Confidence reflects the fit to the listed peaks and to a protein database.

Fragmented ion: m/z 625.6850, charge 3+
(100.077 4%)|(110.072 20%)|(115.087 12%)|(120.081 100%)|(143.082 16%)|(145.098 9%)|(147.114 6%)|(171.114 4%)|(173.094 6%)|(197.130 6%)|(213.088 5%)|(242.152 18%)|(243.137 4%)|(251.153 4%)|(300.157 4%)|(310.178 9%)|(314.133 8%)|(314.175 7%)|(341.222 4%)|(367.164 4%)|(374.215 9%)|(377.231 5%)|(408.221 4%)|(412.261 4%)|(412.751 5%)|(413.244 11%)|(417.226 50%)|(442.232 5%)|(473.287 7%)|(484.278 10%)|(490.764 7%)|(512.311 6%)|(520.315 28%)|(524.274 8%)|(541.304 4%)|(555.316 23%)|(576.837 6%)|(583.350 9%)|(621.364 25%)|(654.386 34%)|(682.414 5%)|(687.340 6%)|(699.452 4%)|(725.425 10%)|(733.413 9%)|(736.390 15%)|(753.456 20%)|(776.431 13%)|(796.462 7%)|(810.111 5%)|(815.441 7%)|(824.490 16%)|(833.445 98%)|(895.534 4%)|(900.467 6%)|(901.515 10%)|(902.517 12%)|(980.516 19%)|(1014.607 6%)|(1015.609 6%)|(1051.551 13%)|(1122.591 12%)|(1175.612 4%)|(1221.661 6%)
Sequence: AAVLEAVVAAFPDTPIYK - almost certain
Calculated mass: 1874.0190 Da
Mass error: +7.6 ppm
Intensity explained: 73%
Bond coverage: 14 of 17
From protein: Polyribonucleotide nucleotidyltransferase (pnp, A0A4V0YQN0)
Location: 279-296
Residues whose order the peaks leave open: L4-E5, P15-I16
Identified fragments:
| m/z | ion |
|---|---|
| 147.114 | y1 +K |
| 310.178 | y2 +Y |
| 520.315 | y4 +PI |
| 621.364 | y5 +T |
| 736.390 | y6 +D |
| 833.445 | y7 +P |
| 417.226 | y7++ |
| 980.516 | y8 +F |
| 490.764 | y8++ |
| 1051.551 | y9 +A |
| 1122.591 | y10 +A |
| 1221.661 | y11 +V |
| 143.082 | b2 +AA |
| 242.152 | b3 +V |
| 484.278 | b5 +LE |
| 555.316 | b6 +A |
| 654.386 | b7 +V |
| 753.456 | b8 +V |
| 824.490 | b9 +A |
| 895.534 | b10 +A |
| 815.441 | y7-H2O |
| 408.221 | y7-H2O++ |
| 115.087 | a2 |
| 171.114 | int AV |
| 213.088 | int PD |
| 243.137 | int LE |
| 300.157 | int EAV |
| 314.175 | int LEA |
| 341.222 | int AVVA |
| 413.244 | int AVLE |
| 524.274 | int PDTPI |
| 687.340 | int PDTPIY |
| 120.081 | imm F |
Probably mixed in: ATESIFRELDAIHLSDLLVQAR/4 at m/z 625.09, with b2 173.094, y3 374.215, y4 473.287, y6 699.452, y8 901.515

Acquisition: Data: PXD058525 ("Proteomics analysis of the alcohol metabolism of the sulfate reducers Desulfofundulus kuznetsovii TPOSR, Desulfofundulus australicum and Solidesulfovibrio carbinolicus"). Recorded for this sample: material: cells; genotype: wild type; treatment: electron donor: ethanol; dose: 20 mM; medium: sulfate basal medium with cobalt and vitamin B12; time: mid-exponential phase. For digestion, trypsin was used. Which instrument and fragmentation? Orbitrap Exploris 480 and HCD.